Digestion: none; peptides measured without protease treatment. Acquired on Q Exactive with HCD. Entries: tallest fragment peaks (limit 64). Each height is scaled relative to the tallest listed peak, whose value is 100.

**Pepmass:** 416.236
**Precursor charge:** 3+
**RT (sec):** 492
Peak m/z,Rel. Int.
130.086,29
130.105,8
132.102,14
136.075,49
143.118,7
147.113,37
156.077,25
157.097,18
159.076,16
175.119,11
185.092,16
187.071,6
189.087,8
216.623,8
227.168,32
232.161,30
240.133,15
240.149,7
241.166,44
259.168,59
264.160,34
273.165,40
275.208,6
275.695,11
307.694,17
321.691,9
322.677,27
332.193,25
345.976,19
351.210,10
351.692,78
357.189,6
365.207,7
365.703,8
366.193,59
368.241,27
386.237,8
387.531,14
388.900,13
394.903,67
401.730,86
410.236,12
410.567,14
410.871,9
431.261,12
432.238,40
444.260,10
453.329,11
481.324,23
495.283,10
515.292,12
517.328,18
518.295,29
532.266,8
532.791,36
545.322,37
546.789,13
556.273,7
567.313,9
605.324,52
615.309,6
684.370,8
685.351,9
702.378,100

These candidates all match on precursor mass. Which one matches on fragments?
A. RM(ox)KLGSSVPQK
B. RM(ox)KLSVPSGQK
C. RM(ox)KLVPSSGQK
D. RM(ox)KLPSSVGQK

The answer is D, RM(ox)KLPSSVGQK. For the b and y ions, the match counts are 7 for A, 8 for B, 8 for C and 13 for D.

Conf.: firm
Interpreted peaks: 130.086 (y1-NH3); 147.113 (y1); 216.623 (b3++); 264.160 (b4-H2O++); 273.165 (b4++); 321.691 (b5++); 332.193 (y3); 351.692 (y7++); 365.207 (b6++); 368.241 (b3-CH4SO); 394.903 (precursor-CH4SO+++); 410.236 (precursor-H2O+++); 410.567 (precursor-H2O+++ isotope); 431.261 (y4); 432.238 (b3); 481.324 (b4-CH4SO); 517.328 (a4); 518.295 (y5); 545.322 (b4); 556.273 (int(PSSVGQ)); 605.324 (y6); 684.370 (y7-H2O); 685.351 (y7-NH3); 702.378 (y7)